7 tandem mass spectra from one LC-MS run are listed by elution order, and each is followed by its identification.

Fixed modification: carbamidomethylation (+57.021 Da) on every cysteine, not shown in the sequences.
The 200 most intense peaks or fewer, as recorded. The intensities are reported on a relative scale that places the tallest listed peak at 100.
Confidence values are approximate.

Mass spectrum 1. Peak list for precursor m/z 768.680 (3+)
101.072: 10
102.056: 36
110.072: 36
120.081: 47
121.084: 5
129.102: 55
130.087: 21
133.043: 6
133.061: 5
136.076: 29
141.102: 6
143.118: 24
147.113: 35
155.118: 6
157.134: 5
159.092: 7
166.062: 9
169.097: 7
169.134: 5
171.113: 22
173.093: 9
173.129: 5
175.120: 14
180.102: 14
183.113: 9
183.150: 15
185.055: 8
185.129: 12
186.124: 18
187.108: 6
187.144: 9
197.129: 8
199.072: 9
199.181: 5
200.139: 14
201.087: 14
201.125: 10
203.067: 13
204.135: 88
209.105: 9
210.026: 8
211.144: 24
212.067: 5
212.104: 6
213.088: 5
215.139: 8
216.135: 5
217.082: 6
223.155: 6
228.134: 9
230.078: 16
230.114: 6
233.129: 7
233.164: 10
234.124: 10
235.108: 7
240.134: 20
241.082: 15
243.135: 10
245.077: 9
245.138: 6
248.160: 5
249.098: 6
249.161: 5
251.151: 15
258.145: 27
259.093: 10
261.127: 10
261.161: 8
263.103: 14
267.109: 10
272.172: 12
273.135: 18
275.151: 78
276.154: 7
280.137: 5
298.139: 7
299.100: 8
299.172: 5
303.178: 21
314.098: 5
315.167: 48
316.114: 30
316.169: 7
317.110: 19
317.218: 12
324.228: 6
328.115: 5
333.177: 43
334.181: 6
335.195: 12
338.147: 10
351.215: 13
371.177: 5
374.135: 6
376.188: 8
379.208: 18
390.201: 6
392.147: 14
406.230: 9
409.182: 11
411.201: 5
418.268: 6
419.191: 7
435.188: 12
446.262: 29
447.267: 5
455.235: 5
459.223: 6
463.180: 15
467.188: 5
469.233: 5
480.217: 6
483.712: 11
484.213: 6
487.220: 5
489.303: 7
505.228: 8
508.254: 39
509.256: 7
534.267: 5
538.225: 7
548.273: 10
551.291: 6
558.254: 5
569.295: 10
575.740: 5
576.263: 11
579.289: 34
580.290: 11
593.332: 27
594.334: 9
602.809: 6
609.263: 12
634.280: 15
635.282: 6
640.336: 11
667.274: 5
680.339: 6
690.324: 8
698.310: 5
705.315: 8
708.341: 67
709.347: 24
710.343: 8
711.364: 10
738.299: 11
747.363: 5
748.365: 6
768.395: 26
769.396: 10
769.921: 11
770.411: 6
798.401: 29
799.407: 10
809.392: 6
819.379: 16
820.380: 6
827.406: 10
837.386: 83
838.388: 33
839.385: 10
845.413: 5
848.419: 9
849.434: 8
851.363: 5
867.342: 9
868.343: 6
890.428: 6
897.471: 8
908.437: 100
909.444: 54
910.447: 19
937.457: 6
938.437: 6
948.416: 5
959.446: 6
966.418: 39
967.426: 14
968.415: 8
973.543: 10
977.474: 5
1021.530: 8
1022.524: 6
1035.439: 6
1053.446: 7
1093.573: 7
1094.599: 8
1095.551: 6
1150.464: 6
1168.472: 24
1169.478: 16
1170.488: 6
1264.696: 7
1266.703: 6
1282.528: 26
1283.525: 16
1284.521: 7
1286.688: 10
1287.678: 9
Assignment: VAAHEAEEESDNIAEDFLEGK selected as M+1, probability 85%; alternatively VAAHEAEEESDN(+0.98)IAEDFLEGK, probability 5%
The extra dalton could be deamidation or an isotope peak.
Protein match: Vacuolar protein sorting-associated protein 37A (VPS37A, Q8NEZ2)
Annotation under the best match: 102.06 imm(E) | 110.07 imm(H) | 120.08 imm(F) | 121.08 imm(F) M+1 | 129.10 y1-H2O | 130.09 y1-NH3 | 143.12 a2 | 147.11 y1 | 157.13 internal IA-CO | 171.11 b2 | 173.09 internal EA-CO | 185.06 internal SD-H2O | 185.13 internal IA | 186.12 y2-H2O | 187.11 y2-NH3 | 199.07 internal ES-H2O | 200.14 internal NI-CO | 201.09 internal EA | 203.07 internal SD | 204.14 y2 | 209.11 internal AH | 215.14 internal LE-CO | 217.08 internal ES | 228.13 internal NI | 230.08 internal DN | 233.16 internal FL-CO | 235.11 internal DF-CO | 241.08 internal EE-H2O | 243.14 internal LE | 245.08 internal ED | 249.10 internal HE-H2O | 259.09 internal EE | 261.16 internal FL | 263.10 internal DF | 267.11 internal HE | 299.10 internal SDN-H2O | 299.17 internal NIA | 315.17 y3-H2O | 316.11 internal AED | 316.17 y3-H2O M+1 | 317.11 internal SDN | 333.18 y3 | 334.18 y3 M+1 | 338.15 internal AHE | 351.22 a4 | 374.14 internal EDF-H2O | 376.19 internal DFL | 379.21 b4 | 390.20 internal FLE | 392.15 internal EDF | 409.18 internal AAHE | 419.19 b8^2 | 446.26 y4 | 447.27 y4 M+1 | 463.18 internal AEDF | 467.19 internal HEAE | 483.71 b9^2 | 484.21 b9^2 M+1 | 505.23 internal EDFL | 508.25 b5 | 509.26 b5 M+1 | 551.29 a6 | 575.74 b11-H2O^2 | 579.29 b6 | 580.29 b6 M+1 | 593.33 y5 | 594.33 y5 M+1 | 680.34 a7 | 690.32 b7-H2O | 698.31 b13^2 | 708.34 b7 | 709.35 b7 M+1 | 837.39 b8 | 838.39 b8 M+1 | 839.39 b8 M+2 | 890.43 y8-H2O | 908.44 y8 | 909.44 y8 M+1 | 910.45 y8 M+2 | 948.42 b9-H2O | 966.42 b9 | 967.43 b9 M+1 | 1021.53 y9 | 1022.52 y9 M+1 | 1035.44 b10-H2O | 1053.45 b10 | 1150.46 b11-H2O | 1168.47 b11 | 1169.48 b11 M+1 | 1170.49 b11 M+2 | 1282.53 b12 | 1283.53 b12 M+1 | 1284.52 b12 M+2

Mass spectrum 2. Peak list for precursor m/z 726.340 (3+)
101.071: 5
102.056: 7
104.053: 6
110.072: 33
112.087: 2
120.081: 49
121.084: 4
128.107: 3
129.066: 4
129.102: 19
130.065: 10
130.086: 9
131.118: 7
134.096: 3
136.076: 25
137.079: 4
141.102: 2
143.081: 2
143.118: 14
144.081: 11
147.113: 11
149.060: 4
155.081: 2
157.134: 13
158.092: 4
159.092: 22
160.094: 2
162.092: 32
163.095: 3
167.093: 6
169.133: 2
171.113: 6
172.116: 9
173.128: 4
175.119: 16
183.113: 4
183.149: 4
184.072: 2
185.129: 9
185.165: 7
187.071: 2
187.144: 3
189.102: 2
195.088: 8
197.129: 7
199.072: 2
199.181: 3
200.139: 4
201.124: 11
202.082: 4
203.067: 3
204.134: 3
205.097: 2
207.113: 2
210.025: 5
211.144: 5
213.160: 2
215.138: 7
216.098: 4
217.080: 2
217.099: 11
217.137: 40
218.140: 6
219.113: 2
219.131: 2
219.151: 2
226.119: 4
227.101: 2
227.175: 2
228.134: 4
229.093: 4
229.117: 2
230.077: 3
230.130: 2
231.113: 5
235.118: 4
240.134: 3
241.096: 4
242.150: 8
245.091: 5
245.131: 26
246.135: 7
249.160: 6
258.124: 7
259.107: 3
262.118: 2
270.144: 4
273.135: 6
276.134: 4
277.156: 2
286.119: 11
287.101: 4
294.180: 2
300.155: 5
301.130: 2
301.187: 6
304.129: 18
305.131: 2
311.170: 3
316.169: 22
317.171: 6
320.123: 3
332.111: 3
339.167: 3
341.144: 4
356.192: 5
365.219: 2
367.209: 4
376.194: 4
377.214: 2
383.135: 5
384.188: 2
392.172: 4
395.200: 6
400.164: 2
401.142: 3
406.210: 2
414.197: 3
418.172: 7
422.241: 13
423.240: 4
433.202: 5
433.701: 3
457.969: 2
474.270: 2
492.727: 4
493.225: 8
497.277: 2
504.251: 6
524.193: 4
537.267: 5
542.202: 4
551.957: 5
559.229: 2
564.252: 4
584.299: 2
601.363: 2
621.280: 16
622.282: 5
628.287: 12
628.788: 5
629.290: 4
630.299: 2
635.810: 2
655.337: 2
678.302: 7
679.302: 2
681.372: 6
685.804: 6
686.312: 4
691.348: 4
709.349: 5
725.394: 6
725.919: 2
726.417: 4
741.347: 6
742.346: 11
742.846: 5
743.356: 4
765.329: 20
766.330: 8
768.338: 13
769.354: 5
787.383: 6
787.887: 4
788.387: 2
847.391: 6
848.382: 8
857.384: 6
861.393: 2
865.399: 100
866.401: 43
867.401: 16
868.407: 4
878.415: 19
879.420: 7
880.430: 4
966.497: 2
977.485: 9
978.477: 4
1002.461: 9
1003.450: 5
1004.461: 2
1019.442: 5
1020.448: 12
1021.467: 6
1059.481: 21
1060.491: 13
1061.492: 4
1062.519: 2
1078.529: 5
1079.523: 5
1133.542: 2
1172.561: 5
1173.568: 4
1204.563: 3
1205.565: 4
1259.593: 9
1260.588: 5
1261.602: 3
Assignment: (+42.01)-FNNWGGSLSLGHPFGATGCR, probability 99%
Protein match: Trifunctional enzyme subunit beta, mitochondrial (HADHB, P55084)
Annotation: 110.07 imm(H) | 112.09 imm(R-NH3) | 120.08 imm(F) | 121.08 imm(F) M+1 | 158.09 y1-NH3 | 159.09 imm(W) | 160.09 imm(W) M+1 | 162.09 a1 | 163.10 a1 M+1 | 175.12 y1 | 184.07 internal GGS-H2O | 202.08 internal GGS | 276.13 a2 | 286.12 b2-H2O | 287.10 b2-NH3 | 301.13 internal WGG | 304.13 b2 | 305.13 b2 M+1 | 392.17 y3 | 400.16 b3-H2O | 401.14 b3-NH3 | 418.17 b3 | 433.20 y8^2 | 433.70 y8^2 M+1 | 492.73 y9-H2O^2 | 493.23 y4 | 564.25 y5 | 621.28 y6 | 622.28 y6 M+1 | 768.34 y7 | 787.38 y16^2 | 787.89 y16^2 M+1 | 788.39 y16^2 M+2 | 847.39 y8-H2O | 848.38 y8-NH3 | 865.40 y8 | 866.40 y8 M+1 | 867.40 y8 M+2 | 868.41 y8 M+3 | 1002.46 y9 | 1059.48 y10 | 1060.49 y10 M+1 | 1061.49 y10 M+2 | 1172.56 y11 | 1173.57 y11 M+1 | 1259.59 y12 | 1260.59 y12 M+1 | 1261.60 y12 M+2

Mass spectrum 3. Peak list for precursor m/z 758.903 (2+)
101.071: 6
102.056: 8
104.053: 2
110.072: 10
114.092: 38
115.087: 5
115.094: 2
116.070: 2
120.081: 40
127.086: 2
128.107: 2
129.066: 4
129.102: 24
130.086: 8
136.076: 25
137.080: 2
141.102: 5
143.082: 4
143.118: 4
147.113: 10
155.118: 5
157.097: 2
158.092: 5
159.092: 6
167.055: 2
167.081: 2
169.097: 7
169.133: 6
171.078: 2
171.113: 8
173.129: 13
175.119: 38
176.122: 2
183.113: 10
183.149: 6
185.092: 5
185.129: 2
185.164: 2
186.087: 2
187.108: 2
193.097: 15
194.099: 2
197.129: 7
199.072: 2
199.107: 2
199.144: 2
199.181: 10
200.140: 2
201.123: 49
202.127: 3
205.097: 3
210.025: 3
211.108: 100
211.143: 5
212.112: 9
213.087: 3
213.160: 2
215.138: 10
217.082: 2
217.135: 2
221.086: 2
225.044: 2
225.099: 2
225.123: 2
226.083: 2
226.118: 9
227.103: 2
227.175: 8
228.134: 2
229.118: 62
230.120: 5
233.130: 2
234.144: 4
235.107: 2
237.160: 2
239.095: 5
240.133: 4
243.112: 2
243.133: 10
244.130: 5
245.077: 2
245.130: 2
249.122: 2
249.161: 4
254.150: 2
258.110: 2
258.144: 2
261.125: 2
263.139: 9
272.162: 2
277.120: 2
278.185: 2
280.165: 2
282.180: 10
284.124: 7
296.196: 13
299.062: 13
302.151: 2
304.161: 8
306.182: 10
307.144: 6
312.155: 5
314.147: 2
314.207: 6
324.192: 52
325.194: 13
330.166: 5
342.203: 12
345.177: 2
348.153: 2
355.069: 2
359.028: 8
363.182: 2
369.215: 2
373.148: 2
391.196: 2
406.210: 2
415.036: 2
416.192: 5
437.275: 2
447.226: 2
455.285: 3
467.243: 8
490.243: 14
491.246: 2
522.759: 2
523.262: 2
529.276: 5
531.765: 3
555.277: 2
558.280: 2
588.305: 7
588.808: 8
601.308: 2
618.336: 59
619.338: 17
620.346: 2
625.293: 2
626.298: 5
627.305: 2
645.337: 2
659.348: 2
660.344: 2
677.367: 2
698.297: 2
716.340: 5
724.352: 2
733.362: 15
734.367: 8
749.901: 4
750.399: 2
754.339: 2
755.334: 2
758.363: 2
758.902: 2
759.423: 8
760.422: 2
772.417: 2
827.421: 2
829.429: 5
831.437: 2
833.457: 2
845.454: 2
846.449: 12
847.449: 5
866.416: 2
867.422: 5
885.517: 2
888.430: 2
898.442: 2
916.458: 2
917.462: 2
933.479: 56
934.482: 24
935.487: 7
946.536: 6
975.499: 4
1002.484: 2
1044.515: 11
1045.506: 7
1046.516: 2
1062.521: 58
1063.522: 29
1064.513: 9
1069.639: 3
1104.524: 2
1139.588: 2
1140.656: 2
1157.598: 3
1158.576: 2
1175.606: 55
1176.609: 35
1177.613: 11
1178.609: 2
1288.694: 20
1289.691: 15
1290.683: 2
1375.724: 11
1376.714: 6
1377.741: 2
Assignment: (+42.01)-VSILESLDKWER, probability 99%
Protein match: cAMP-dependent protein kinase type I-alpha regulatory subunit (PRKAR1A, P10644)
Annotation: 102.06 imm(E) | 114.09 a1 | 115.09 a1 M+1 | 158.09 y1-NH3 | 159.09 imm(W) | 175.12 y1 | 176.12 y1 M+1 | 199.07 internal ES-H2O | 199.18 internal IL-CO | 201.12 a2 | 202.13 a2 M+1 | 211.11 b2-H2O | 212.11 b2-H2O M+1 | 215.14 internal LE-CO | 217.08 internal ES | 225.12 internal LE-H2O | 227.18 internal IL | 229.12 b2 | 230.12 b2 M+1 | 243.13 internal LE | 244.13 internal DK | 304.16 y2 | 312.16 internal LES-H2O | 314.21 a3 | 324.19 b3-H2O | 325.19 b3-H2O M+1 | 330.17 internal LES | 342.20 b3 | 437.28 b4-H2O | 455.29 b4 | 467.24 y7^2 | 490.24 y3 | 491.25 y3 M+1 | 522.76 y8-H2O^2 | 523.26 y8-H2O^2 M+1 | 531.77 y8^2 | 588.31 y9^2 | 588.81 y9^2 M+1 | 601.31 y4-NH3 | 618.34 y4 | 619.34 y4 M+1 | 620.35 y4 M+2 | 716.34 y5-NH3 | 733.36 y5 | 734.37 y5 M+1 | 749.90 p-H2O^2 | 750.40 p-H2O^2 M+1 | 758.90 p^2 | 829.43 y6-NH3 | 846.45 y6 | 847.45 y6 M+1 | 916.46 y7-NH3 | 917.46 y7-NH3 M+1 | 933.48 y7 | 934.48 y7 M+1 | 935.49 y7 M+2 | 1044.52 y8-H2O | 1062.52 y8 | 1063.52 y8 M+1 | 1157.60 y9-H2O | 1158.58 y9-NH3 | 1175.61 y9 | 1176.61 y9 M+1 | 1177.61 y9 M+2 | 1178.61 y9 M+3 | 1288.69 y10 | 1289.69 y10 M+1 | 1290.68 y10 M+2 | 1375.72 y11

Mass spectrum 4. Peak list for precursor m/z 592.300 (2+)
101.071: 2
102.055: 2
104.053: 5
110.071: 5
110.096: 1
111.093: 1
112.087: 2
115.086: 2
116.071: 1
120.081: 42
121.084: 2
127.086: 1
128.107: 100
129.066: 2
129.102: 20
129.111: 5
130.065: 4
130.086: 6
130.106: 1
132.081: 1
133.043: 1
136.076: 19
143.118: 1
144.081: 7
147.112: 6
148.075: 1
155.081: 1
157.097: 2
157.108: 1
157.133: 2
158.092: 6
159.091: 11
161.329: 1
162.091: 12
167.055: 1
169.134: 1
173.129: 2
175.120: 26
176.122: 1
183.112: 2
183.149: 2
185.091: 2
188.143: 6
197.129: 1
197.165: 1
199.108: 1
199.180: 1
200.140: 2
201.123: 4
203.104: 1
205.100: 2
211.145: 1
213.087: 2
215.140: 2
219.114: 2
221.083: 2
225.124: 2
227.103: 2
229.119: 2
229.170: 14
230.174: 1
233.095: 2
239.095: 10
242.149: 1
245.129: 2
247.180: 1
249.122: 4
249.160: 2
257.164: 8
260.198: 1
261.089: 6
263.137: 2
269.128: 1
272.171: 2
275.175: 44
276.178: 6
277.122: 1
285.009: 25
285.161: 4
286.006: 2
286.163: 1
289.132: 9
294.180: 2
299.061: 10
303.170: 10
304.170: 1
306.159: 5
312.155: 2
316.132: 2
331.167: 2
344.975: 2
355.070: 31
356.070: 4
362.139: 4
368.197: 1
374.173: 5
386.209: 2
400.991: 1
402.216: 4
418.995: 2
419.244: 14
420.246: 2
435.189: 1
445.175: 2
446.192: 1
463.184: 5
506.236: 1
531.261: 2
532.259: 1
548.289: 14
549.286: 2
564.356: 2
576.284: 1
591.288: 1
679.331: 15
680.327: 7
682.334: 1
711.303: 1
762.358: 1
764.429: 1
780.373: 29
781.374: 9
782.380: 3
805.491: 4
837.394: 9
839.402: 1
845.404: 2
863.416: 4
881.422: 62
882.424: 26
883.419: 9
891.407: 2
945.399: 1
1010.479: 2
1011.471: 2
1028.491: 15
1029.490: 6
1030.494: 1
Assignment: (+42.01)-LFTTMELMR, probability 90%
Protein match: 26S proteasome non-ATPase regulatory subunit 12 (PSMD12, O00232)
Annotation: 102.06 imm(E) | 104.05 imm(M) | 112.09 imm(R-NH3) | 120.08 imm(F) | 121.08 imm(F) M+1 | 128.11 a1 | 129.11 a1 M+1 | 157.11 y1-H2O | 158.09 y1-NH3 | 175.12 y1 | 176.12 y1 M+1 | 185.09 internal TT-H2O | 203.10 internal TT | 205.10 internal TM-CO | 233.10 internal TM | 249.12 internal FT | 261.09 internal ME | 275.18 a2 | 276.18 a2 M+1 | 285.16 b2-H2O | 286.16 b2-H2O M+1 | 289.13 y2-NH3 | 303.17 b2 | 304.17 b2 M+1 | 306.16 y2 | 362.14 internal TME | 374.17 internal MEL | 386.21 b3-H2O | 402.22 y3-NH3 | 419.24 y3 | 420.25 y3 M+1 | 463.18 internal TTME | 506.24 y8-NH3^2 | 531.26 y4-NH3 | 548.29 y4 | 679.33 y5 | 762.36 y6-H2O | 780.37 y6 | 781.37 y6 M+1 | 782.38 y6 M+2 | 863.42 y7-H2O | 881.42 y7 | 882.42 y7 M+1 | 1010.48 y8-H2O | 1011.47 y8-NH3 | 1028.49 y8 | 1029.49 y8 M+1 | 1030.49 y8 M+2

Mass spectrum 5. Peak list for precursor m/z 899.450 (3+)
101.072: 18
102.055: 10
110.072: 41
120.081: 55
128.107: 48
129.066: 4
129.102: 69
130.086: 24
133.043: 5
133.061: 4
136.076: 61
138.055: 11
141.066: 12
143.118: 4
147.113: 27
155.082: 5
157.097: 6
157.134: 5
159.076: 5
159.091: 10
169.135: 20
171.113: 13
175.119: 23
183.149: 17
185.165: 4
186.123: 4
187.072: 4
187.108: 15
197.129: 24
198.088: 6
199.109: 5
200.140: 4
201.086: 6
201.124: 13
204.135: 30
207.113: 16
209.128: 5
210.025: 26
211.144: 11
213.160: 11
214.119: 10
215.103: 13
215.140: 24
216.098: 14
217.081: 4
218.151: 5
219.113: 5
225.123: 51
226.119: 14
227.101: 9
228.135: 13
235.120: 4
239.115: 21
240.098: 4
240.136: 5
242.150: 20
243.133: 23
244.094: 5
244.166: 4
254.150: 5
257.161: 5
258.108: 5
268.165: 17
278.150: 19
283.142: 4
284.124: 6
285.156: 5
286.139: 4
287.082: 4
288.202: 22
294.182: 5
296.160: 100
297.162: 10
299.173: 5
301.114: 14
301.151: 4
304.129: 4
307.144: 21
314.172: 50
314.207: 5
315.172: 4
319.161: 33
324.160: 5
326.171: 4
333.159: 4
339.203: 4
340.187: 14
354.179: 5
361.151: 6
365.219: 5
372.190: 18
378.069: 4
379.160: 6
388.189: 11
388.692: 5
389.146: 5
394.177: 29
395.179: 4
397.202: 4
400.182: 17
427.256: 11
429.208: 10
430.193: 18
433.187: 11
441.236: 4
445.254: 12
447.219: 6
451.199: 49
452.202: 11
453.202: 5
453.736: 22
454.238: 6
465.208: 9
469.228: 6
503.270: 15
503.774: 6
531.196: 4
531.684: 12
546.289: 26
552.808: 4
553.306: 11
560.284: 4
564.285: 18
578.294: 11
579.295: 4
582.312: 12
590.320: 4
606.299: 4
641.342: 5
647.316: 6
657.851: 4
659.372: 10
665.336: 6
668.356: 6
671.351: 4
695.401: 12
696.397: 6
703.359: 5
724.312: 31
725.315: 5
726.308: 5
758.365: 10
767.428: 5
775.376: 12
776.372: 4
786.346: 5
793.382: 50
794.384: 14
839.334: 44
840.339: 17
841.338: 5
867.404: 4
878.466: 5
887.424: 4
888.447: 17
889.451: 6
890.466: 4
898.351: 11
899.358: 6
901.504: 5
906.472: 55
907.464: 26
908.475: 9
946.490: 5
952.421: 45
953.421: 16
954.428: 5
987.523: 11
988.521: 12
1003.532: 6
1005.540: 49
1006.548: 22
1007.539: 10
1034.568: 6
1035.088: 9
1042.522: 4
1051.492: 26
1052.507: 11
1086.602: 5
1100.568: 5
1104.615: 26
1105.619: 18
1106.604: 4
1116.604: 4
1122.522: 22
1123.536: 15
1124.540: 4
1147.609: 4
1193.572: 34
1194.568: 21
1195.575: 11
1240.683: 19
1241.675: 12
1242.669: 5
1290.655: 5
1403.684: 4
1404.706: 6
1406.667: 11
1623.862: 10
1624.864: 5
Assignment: HTPELSQLVVN(+0.98)AGGVAAVIDCIGSCK, probability 98%
Protein match: Sperm-associated antigen 6 (SPAG6, O75602)
Annotation: 101.07 imm(Q) | 102.06 imm(E) | 110.07 imm(H) | 129.10 y1-H2O | 130.09 y1-NH3 | 133.04 imm(C(cam)) | 147.11 y1 | 214.12 internal GGV | 228.14 internal GVA | 239.12 b2 | 242.15 internal VAA | 244.09 internal N(+0.98)AG | 285.16 internal AGGV | 286.14 internal VN(+0.98)A | 299.17 internal GVAA | 301.11 internal N(+0.98)AGG | 307.14 y2 | 314.17 internal VVN(+0.98) | 324.16 b6-H2O^2 | 340.19 internal PEL | 388.19 b7-H2O^2 | 388.69 b7-H2O^2 M+1 | 389.15 internal IDC | 394.18 y3 | 395.18 y3 M+1 | 397.20 b7^2 | 427.26 internal LVVN(+0.98) | 433.19 y4-H2O | 441.24 internal TPEL | 451.20 y4 | 452.20 y4 M+1 | 453.20 y4 M+2 | 453.74 b8^2 | 454.24 b8^2 M+1 | 465.21 b4 | 503.27 b9^2 | 503.77 b9^2 M+1 | 552.81 b10^2 | 560.28 b5-H2O | 564.29 y5 | 578.29 b5 | 579.30 b5 M+1 | 647.32 b6-H2O | 665.34 b6 | 724.31 y6 | 725.32 y6 M+1 | 775.38 b7-H2O | 776.37 b7-H2O M+1 | 793.38 b7 | 794.38 b7 M+1 | 839.33 y7 | 840.34 y7 M+1 | 841.34 y7 M+2 | 887.42 y18-NH3^2 | 888.45 b8-H2O | 889.45 b8-H2O M+1 | 906.47 b8 | 952.42 y8 | 953.42 y8 M+1 | 954.43 y8 M+2 | 987.52 b9-H2O | 988.52 b9-NH3 | 1005.54 b9 | 1006.55 b9 M+1 | 1051.49 y9 | 1086.60 b10-H2O | 1104.62 b10 | 1105.62 b10 M+1 | 1122.52 y10 | 1193.57 y11 | 1194.57 y11 M+1 | 1195.58 y11 M+2 | 1290.66 b12 | 1404.71 b14 | 1406.67 y14

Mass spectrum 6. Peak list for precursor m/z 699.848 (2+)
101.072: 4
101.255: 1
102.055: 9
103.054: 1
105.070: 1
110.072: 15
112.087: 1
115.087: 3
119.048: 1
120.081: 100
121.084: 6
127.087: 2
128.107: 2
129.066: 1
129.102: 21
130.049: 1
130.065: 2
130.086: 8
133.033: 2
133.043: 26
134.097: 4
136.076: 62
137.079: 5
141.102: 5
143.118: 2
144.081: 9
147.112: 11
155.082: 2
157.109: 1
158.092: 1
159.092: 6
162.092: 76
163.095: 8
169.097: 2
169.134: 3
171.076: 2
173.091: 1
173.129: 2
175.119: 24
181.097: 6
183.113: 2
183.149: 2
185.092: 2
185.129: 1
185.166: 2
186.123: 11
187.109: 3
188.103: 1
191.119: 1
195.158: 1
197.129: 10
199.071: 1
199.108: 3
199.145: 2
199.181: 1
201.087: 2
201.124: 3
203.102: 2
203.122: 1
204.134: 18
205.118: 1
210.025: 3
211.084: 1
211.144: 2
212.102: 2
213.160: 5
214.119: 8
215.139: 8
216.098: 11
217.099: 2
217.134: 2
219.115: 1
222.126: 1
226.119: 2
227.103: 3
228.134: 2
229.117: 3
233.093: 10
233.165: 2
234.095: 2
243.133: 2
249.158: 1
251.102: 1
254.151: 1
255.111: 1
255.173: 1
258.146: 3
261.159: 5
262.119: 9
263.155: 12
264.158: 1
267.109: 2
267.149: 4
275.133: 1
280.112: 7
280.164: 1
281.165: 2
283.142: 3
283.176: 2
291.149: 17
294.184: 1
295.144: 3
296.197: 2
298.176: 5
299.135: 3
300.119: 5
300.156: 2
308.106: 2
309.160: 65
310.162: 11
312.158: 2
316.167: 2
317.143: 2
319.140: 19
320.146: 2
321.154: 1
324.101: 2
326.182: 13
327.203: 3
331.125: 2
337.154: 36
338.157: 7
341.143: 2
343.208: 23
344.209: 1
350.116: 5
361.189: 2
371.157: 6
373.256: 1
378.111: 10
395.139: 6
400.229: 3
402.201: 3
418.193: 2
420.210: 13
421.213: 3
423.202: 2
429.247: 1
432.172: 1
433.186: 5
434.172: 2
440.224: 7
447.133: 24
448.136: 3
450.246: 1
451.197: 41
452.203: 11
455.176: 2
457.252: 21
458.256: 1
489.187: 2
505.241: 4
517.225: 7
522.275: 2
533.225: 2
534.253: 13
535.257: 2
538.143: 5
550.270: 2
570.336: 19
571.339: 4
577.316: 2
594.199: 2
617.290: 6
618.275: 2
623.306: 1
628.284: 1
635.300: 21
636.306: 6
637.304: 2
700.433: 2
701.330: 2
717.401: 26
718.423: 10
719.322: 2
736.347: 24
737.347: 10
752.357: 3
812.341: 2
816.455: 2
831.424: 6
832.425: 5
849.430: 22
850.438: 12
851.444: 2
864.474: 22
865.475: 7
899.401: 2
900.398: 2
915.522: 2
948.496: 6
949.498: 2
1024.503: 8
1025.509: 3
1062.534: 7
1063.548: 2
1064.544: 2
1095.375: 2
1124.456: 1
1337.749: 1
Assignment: (+42.01)-FFNVLTTNTDGK, probability 99%
Protein match: Gamma-glutamyl hydrolase (GGH, Q92820)
Annotation: 120.08 imm(F) | 121.08 imm(F) M+1 | 129.10 y1-H2O | 130.09 y1-NH3 | 147.11 y1 | 162.09 a1 | 163.10 a1 M+1 | 185.09 internal TT-H2O | 185.17 internal VL-CO | 186.12 y2-H2O | 187.11 y2-NH3 | 188.10 internal TN-CO | 197.13 internal LT-H2O | 203.10 internal TT | 204.13 y2 | 213.16 internal VL | 214.12 internal NV | 215.14 internal LT | 216.10 internal TN | 262.12 internal FN | 299.14 internal TTN-H2O | 309.16 a2 | 310.16 a2 M+1 | 317.14 internal TTN | 319.14 b2-H2O | 320.15 b2-H2O M+1 | 327.20 internal NVL | 331.13 internal NTD | 337.15 b2 | 338.16 b2 M+1 | 361.19 internal FNV | 402.20 y4-H2O | 418.19 internal TTNT | 420.21 y4 | 421.21 y4 M+1 | 423.20 a3 | 432.17 internal TNTD | 433.19 b3-H2O | 434.17 b3-NH3 | 451.20 b3 | 452.20 b3 M+1 | 517.23 y5-NH3 | 522.28 a4 | 534.25 y5 | 535.26 y5 M+1 | 550.27 b4 | 617.29 y6-H2O | 618.28 y6-NH3 | 635.30 y6 | 636.31 y6 M+1 | 637.30 y6 M+2 | 719.32 y7-NH3 | 736.35 y7 | 737.35 y7 M+1 | 831.42 y8-H2O | 832.43 y8-H2O M+1 | 849.43 y8 | 850.44 y8 M+1 | 851.44 y8 M+2 | 948.50 y9 | 949.50 y9 M+1 | 1062.53 y10

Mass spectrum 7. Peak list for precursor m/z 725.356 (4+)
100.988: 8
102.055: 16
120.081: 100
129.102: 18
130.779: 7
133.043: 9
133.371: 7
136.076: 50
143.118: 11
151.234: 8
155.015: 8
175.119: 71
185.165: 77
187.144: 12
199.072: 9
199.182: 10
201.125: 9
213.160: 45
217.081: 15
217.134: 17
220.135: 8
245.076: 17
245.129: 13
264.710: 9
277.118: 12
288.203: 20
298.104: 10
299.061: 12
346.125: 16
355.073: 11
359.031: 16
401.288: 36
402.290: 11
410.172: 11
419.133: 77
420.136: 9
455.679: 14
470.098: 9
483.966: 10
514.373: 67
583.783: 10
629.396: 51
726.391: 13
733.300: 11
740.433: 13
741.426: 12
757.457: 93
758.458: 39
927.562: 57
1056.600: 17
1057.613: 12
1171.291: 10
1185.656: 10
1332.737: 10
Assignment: IVPFYNGGNCVTDEFEEGIQDIILR, probability 90%
Protein match: BAG family molecular chaperone regulator 5 (BAG5, Q9UL15)
Annotation: 102.06 imm(E) | 120.08 imm(F) | 133.04 imm(C(cam)) | 136.08 imm(Y) | 175.12 y1 | 185.17 a2 | 199.07 internal TD-H2O | 201.13 internal VT | 213.16 b2 | 217.08 internal TD | 217.13 internal PF-CO | 245.08 internal DE | 245.13 internal PF | 277.12 internal EF | 288.20 y2 | 346.13 internal TDE | 401.29 y3 | 402.29 y3 M+1 | 514.37 y4 | 629.40 y5 | 740.43 y6-NH3 | 757.46 y6 | 758.46 y6 M+1 | 927.56 y8 | 1056.60 y9 | 1185.66 y10

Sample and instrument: The sample derives from Homo sapiens. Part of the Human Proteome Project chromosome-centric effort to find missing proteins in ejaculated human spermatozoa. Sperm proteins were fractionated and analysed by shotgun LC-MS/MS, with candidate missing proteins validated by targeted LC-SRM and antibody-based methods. Sample conditions: material: ejaculated spermatozoa. Proteins were cut into peptides with trypsin. Frag. method: HCD.